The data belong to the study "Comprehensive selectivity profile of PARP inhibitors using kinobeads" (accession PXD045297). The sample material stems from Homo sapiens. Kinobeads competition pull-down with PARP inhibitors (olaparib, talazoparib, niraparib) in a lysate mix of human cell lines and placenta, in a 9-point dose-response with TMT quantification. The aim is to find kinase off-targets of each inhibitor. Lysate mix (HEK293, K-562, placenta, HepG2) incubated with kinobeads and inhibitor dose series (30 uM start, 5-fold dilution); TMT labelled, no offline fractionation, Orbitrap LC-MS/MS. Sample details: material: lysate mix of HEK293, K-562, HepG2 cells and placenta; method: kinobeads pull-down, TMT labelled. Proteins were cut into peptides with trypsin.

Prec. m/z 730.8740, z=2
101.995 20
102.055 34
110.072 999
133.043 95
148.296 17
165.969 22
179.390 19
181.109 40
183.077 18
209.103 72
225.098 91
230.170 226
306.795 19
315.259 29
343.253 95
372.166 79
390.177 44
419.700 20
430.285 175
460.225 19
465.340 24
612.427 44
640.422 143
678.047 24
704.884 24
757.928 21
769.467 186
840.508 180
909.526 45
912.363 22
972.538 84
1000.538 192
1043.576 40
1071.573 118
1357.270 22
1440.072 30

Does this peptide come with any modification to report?
Reportable modification: yes; a TMT 6/10/11-plex tag on the N-terminus and carbamidomethylation on C7.

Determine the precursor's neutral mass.
Applying (m/z − 1.00728) × 2 yields 1459.733 Da.

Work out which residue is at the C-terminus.
Phenylalanine (F).

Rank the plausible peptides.
(tmt)-LSPLEAC(cam)AHSF (firm)

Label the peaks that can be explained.
390.177 = y3 | 343.253 = b1 | 430.285 = b2 | 640.422 = b4 | 769.467 = b5 | 840.508 = b6 | 1000.538 = b7 | 1071.573 = b8 | 372.166 = y3-H2O | 315.259 = a1 | 612.427 = a4 | 972.538 = a7 | 1043.576 = a8 | 181.109 = int AH-CO | 209.103 = int AH | 225.098 = int HS | 102.055 = imm. E | 110.072 = imm. H | 133.043 = imm. C(cam) | 230.170 = whole tag